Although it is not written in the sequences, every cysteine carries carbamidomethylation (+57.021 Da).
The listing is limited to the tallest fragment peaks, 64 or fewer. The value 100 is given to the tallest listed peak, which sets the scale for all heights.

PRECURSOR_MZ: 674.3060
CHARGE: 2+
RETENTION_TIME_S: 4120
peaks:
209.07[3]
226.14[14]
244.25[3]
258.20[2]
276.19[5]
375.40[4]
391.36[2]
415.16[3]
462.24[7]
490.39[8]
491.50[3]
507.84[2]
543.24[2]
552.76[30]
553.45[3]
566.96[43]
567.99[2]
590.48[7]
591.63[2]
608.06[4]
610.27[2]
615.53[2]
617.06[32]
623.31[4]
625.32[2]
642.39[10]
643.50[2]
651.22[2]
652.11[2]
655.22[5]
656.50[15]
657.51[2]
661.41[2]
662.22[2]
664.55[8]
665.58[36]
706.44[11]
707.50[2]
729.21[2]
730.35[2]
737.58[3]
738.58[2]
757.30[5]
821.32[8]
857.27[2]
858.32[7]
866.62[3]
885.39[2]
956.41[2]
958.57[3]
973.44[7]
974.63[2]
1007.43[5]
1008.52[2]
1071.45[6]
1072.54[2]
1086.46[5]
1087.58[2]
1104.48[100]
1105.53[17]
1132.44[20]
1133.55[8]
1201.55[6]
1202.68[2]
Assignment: DKPWDTDDIDK
Est. probability: 99%
Molecular formula: C58H86N14O23; Protein match: KRR1 small subunit processome component (KRR1, P25586); Residues: 8-18
Labelled peaks:
490.39: y4
706.44: y6
821.32: y7
1007.43: y8
1104.48: y9
552.76: y9^2
617.06: y10^2
642.39: b5
858.32: b7
973.44: b8
1201.55: b10
226.14: b2-18
625.32: b5-17
956.41: b8-17
665.58: p-18^2
491.50: y4 13C
643.50: b5 13C
707.50: y6 13C
974.63: b8 13C
1008.52: y8 13C
1105.53: y9 13C
1202.68: b10 13C

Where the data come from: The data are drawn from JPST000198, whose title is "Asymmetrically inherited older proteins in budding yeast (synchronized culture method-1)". The analysed material came from Saccharomyces cerevisiae. Recorded for this sample: material: daughter cells; treatment: alpha-factor synchronization; time: one cell cycle after G1 release; fraction: fraction 1. Enzymatic digestion was performed using trypsin. Note that the instrument was LTQ Orbitrap. Fragment tolerance: 0.5 m/z.